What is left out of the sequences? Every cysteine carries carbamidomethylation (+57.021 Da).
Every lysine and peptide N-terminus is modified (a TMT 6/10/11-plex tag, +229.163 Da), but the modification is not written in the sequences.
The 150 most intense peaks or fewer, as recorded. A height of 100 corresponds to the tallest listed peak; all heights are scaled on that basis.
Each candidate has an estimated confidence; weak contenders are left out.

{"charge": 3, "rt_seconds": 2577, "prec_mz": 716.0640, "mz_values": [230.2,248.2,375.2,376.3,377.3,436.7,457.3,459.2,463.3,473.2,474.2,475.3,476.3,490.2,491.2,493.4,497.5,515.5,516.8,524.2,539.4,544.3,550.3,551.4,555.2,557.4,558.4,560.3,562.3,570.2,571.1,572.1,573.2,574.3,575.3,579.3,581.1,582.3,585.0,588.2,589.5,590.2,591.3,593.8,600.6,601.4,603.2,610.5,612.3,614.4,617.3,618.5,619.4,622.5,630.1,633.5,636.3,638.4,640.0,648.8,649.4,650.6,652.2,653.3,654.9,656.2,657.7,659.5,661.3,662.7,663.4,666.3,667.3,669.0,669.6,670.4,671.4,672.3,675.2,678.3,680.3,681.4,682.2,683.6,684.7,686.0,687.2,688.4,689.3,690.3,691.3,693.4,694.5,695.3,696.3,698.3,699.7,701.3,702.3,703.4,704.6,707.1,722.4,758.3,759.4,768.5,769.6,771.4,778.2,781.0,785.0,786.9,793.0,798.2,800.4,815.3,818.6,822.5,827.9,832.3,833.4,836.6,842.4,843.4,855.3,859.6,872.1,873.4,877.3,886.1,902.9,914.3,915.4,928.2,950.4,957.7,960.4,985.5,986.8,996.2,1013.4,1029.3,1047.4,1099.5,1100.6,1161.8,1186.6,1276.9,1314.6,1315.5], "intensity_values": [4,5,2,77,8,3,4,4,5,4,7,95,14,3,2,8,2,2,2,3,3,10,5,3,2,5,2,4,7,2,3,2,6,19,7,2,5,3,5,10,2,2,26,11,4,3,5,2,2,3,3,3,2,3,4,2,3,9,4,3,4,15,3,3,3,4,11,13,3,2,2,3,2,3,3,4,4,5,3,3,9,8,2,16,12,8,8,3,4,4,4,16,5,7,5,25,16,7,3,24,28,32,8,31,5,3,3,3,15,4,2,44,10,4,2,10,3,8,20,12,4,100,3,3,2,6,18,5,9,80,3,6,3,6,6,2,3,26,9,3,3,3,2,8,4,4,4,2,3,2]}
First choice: SNIDVNINSQEEVVK
Confidence: confident, 99%
Other contenders: none found
Modified residues: only the fixed ones
Calculated mass: 2145.1683 Da
Explained intensity: 48%
Cleavages seen: 11 of 14
From protein: Band 4.1-like protein 5 (EPB41L5, Q9HCM4)
Protein positions: 524-538
Protein's organism: Homo sapiens
Observed mass: 2145.170 Da
Residues the ladder does not order: S1-I3, N6-I7
Fragment assignments: 836.6 [b13(2+)] | 475.3 [y2] | 886.1 [b14(2+)] | 376.3 [y1] | 786.9 [b12(2+)] | 758.3 [b5] | 985.5 [b7] | 703.4 [y4] | 574.3 [y3] | 476.3 [y2 isotope] | 659.5 [b4] | 832.3 [y5] | 593.8 [b9(2+)] | 657.7 [b10(2+)] | 544.3 [b3] | 793.0 [y12-H2O(2+)] | 493.4 [b7(2+)] | 1099.5 [b8] | 377.3 [y1 isotope] | 575.3 [y3 isotope] | 759.4 [b5 isotope] | 833.4 [y5 isotope] | 1186.6 [b9] | 1100.6 [b8 isotope] | 1314.6 [b10] | 960.4 [y6] | 1315.5 [b10 isotope] | 1047.4 [y7]

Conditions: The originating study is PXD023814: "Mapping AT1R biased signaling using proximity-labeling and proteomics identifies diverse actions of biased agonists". Organism(s): Homo sapiens. The sample: material: cells (streptavidin-enriched proximity-labeled proteins); genotype: doxycycline-inducible AT1R-APEX overexpression; extract: biotin-streptavidin enrichment; method: TMT multiplexed labeling, Orbitrap. Proteins were proteolysed with trypsin. How were the ions fragmented? By CID. Expect fragment mass errors of up to 0.5 m/z.